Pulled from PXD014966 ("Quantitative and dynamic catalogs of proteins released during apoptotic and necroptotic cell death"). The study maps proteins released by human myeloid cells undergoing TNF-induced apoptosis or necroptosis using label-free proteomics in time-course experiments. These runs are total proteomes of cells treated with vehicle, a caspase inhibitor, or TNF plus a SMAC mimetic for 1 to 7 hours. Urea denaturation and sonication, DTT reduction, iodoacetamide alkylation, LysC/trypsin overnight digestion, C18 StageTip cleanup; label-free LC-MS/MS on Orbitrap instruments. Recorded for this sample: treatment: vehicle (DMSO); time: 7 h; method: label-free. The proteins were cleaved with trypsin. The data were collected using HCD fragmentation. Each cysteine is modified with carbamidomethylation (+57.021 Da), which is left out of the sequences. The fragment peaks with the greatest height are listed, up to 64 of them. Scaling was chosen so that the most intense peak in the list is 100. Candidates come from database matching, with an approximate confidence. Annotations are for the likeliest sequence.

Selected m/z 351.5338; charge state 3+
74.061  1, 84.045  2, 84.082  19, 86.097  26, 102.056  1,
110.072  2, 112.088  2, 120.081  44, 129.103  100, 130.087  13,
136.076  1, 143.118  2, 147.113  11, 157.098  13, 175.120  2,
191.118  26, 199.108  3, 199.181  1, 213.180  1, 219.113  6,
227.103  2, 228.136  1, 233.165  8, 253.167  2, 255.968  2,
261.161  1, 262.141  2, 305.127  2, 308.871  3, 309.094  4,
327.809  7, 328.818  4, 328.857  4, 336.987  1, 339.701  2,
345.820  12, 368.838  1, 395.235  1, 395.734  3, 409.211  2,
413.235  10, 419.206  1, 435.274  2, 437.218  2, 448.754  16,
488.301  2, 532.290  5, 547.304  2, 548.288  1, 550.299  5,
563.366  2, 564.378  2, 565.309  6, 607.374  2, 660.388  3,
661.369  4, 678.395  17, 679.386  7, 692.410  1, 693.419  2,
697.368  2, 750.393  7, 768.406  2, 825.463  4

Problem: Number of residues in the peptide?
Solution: Length: 9 residues.

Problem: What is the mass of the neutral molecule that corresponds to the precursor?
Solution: Subtract 1.00728 from the m/z and multiply the result by 3: 1051.580 Da.

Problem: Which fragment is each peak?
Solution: 147.113 y1, 74.061 y1^2+, 262.141 y2, 409.211 y3, 565.309 y4, 678.395 y5, 339.701 y5^2+, 825.463 y6, 413.235 y6^2+, 448.754 y7^2+, 157.098 b2, 228.136 b3, 130.087 y1-NH3, 547.304 y4-H2O, 548.288 y4-NH3, 660.388 y5-H2O, 661.369 y5-NH3, 129.103 a2, 191.118 internal AF-CO, 219.113 internal AF, 233.165 internal FI-CO, 261.161 internal FI, 419.206 internal RFD, 488.301 internal AFIR, 532.290 internal IRFD, 84.082 imm K-NH3, 86.097 imm L/I, 112.088 imm R-NH3, 120.081 imm F

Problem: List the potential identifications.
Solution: {"GVAFIRFDK": 0.99}

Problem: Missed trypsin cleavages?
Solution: The count is 1, after R6.